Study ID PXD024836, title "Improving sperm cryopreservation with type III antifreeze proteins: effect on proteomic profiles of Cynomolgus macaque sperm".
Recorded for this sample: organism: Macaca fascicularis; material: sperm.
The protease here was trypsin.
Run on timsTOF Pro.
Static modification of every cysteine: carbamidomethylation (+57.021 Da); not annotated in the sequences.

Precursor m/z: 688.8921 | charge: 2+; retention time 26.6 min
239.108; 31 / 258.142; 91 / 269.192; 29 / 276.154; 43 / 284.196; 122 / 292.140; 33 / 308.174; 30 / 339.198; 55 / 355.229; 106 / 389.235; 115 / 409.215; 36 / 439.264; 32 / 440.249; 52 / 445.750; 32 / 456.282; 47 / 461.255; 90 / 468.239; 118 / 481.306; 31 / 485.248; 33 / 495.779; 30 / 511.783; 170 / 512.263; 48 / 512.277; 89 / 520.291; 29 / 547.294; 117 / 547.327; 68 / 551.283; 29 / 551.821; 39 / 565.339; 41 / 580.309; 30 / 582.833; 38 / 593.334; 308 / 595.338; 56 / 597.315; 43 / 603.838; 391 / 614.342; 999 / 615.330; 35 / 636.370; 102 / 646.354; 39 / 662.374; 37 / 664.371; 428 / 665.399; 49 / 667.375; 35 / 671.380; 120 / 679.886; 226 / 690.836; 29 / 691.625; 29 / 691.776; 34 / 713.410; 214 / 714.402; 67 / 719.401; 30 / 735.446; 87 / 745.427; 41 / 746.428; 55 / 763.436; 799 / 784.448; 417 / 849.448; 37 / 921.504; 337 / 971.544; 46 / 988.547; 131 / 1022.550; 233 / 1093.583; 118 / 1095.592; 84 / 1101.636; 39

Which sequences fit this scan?
1. GILATHAVPQLEK	0.99

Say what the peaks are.
276.154 = y2, 389.235 = y3, 614.342 = y5, 713.410 = y6, 784.448 = y7, 921.504 = y8, 461.255 = y8++, 1022.550 = y9, 511.783 = y9++, 1093.583 = y10, 547.294 = y10++, 603.838 = y11++, 284.196 = b3, 355.229 = b4, 593.334 = b6, 664.371 = b7, 763.436 = b8, 988.547 = b10, 1101.636 = b11, 258.142 = y2-H2O, 597.315 = y5-NH3, 646.354 = b7-H2O, 745.427 = b8-H2O, 565.339 = a6, 735.446 = a8, 679.886 = parent-H2O++, 339.198 = internal-PQL, 409.215 = internal-THAV, 468.239 = internal-PQLE

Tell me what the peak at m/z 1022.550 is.
The peak at m/z 1022.550 comes from y9, that is, the last 9 residues (THAVPQLEK), charge 1+.

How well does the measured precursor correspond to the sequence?
The calculated m/z comes out at 688.8985, for an error of -9.2 ppm.

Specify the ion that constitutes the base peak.
Ion: y5. m/z: 614.342. Corresponds to the last 5 residues (PQLEK), charge 1+.

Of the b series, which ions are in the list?
b3, b4, b6, b7, b8, b10 and b11.